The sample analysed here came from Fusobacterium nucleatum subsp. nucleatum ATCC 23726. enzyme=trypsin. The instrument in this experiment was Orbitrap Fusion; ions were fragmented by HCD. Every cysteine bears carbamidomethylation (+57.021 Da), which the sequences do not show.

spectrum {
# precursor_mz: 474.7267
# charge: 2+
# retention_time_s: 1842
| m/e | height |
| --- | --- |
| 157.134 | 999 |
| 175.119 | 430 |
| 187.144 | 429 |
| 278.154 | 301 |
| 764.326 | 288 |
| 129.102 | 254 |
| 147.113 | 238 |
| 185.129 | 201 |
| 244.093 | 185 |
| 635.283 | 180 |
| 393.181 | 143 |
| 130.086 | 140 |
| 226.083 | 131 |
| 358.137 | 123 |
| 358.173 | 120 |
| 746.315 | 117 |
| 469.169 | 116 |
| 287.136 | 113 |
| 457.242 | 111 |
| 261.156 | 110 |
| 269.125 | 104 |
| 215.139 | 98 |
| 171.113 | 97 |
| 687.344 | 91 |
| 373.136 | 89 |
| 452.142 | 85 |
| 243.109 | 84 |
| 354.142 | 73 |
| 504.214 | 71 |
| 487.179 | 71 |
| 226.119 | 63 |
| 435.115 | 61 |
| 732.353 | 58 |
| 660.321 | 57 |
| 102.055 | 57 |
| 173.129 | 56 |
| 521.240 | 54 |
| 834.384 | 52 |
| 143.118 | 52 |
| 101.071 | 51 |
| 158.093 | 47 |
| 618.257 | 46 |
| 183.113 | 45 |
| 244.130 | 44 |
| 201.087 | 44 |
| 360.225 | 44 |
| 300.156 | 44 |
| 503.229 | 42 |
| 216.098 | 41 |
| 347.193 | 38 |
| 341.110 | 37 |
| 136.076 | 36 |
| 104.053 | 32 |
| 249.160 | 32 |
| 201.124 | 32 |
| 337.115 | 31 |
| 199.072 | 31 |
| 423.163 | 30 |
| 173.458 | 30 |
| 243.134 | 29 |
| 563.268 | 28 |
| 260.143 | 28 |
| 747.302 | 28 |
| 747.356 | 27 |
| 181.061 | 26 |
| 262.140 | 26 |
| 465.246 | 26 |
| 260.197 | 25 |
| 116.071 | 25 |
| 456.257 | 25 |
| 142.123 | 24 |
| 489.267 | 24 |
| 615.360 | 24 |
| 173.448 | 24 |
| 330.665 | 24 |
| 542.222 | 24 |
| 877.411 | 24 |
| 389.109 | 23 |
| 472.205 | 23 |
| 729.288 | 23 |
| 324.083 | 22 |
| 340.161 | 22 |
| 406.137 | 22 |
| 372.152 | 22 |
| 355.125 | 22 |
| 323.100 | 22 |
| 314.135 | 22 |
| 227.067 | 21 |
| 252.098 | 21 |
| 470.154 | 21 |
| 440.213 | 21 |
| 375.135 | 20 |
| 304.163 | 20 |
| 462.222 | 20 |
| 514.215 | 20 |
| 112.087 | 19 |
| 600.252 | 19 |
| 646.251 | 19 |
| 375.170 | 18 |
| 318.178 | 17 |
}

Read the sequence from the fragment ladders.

The precursor ion at m/z 474.7267 carries charge 2+, so its neutral mass is 947.439 Da.

y ladder from the C-terminus, baseline water + proton = 19.018:
y1 147.113: +128.095 = K
y2 278.154: +131.041 = M
y3 393.181: +115.027 = D
y4 521.240: +128.059 = Q
y5 635.283: +114.043 = N
y6 764.326: +129.043 = E
y7 877.411: +113.085 = L/I
From: last y ion; to: whole peptide (MH+); difference: 71.04 = A

The matched sequence, ALENQDMK, has a theoretical mass of 947.438 Da. The mass differences alone cannot distinguish L from I.

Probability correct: 0.99
Annotation:
mz,ion
101.071,immonium Q
102.055,immonium E
104.053,immonium M
129.102,y1-H2O
130.086,y1-NH3
147.113,y1
157.134,a2
185.129,b2
260.143,y2-H2O
278.154,y2
354.142,int. ENQ-H2O
358.137,int. NQD
372.152,int. ENQ
375.135,int. QDM
375.170,y3-H2O
393.181,y3
487.179,int. ENQD
503.229,y4-H2O
504.214,y4-NH3
521.240,y4
618.257,y5-NH3
635.283,y5
746.315,y6-H2O
747.302,y6-NH3
764.326,y6
877.411,y7
Probably co-isolated: ISSPTDAEK (2+), giving b2 201.124, y3 347.193, y4 462.222, y5 563.268, y6 660.321, y7 747.356, y8 834.384